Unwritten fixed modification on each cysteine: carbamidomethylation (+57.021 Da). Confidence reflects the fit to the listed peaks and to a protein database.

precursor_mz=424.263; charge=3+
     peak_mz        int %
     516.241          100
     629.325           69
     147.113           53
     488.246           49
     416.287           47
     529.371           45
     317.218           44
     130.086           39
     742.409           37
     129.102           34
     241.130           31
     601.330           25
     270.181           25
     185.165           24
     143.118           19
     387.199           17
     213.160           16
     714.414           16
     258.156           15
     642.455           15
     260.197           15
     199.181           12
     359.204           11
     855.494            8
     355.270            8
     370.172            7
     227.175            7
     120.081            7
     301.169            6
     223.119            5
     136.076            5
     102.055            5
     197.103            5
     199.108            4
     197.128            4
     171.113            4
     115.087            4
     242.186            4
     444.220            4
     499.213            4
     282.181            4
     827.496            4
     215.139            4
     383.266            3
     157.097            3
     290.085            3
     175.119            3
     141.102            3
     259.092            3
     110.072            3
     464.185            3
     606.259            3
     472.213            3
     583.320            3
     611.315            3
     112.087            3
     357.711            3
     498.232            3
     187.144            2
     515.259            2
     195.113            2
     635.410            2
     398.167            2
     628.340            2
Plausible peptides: {"TREELLLVGLK": 0.99}
PTMs: none | Formula: C57H103N15O17 | Matched intensity: 89% | Bonds covered: 9 of 10 | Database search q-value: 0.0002 | From protein: Proline dehydrogenase (Bm1845, A0A0H5SCE5) | Position in protein: 89-99 | Organism: Brugia malayi | Measured neutral mass: 1269.767 Da | Order taken from the database: T1-R2
What each peak is:
516.241: b4
629.325: b5
147.113: y1
488.246: a4
416.287: y4
529.371: y5
317.218: y3
130.086: y1-17
742.409: b6
129.102: y1-18
241.130: b2-17
601.330: a5
270.181: int. LVG
185.165: int. LV-28
143.118: int. GL-28
387.199: b3
213.160: int. LV
714.414: a6
258.156: b2
642.455: y6
260.197: y2
199.181: int. LL-28
359.204: a3
855.494: b7
370.172: b3-17
227.175: int. LL
102.055: imm. E
171.113: int. GL
242.186: y2-18
499.213: b4-17
827.496: a7
383.266: int. LLVG
157.097: int. VG
259.092: int. EE
611.315: b5-18
112.087: imm. R-17
498.232: b4-18

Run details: Sample origin: Brugia malayi. Sample conditions: material: microfilariae; time: microfilariae; treatment: PNGase F deglycosylation in 18O water; extract: total tryptic peptides (no enrichment). Protein digestion was performed with trypsin. The instrument was Q Exactive, and the fragmentation method was HCD.